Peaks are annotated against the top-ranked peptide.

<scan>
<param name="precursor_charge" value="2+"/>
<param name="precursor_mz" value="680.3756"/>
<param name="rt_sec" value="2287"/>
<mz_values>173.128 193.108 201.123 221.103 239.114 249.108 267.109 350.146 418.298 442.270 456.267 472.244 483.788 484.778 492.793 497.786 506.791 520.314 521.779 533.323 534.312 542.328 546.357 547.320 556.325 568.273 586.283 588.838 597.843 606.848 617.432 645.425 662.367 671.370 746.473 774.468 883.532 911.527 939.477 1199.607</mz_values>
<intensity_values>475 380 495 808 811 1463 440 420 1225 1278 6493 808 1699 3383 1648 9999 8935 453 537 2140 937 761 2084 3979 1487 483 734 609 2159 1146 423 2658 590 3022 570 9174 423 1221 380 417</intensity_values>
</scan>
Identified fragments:
y2 +TE	249.108
y5 +HTV	586.283
b1 +[+304.2071]-L	418.298
b2 +Q	546.357
b3 +V	645.425
b4 +E	774.468
b5 +H	911.527
b5^2	456.267
b6^2 +T	506.791
b7^2 +V	556.325
b8^2 +T	606.848
y5-18	568.273
b6-18^2	497.786
b7-18^2	547.320
b8-18^2	597.843
a3	617.432
a4	746.473
a5	883.532
precursor-18^2	671.370
int. TV-28	173.128
int. TV	201.123
int. HT-18	221.103
int. HT	239.114
int. EH	267.109
Possible identities:
1. [+304.2071]-LQVEHTVTE	near certain, 99%
Calculated mass: 1358.7366 Da
Observed mass: 1358.737 Da
Termini: one end was not made by the enzyme
Order taken from the database: none

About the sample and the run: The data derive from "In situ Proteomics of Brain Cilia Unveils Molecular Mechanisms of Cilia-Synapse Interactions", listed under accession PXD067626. Sampled organism(s): Mus musculus. Sample conditions: extract: streptavidin-enriched biotinylated proteins; fraction: fraction 2. Protein cleavage by trypsin. Fragmentation mode: HCD.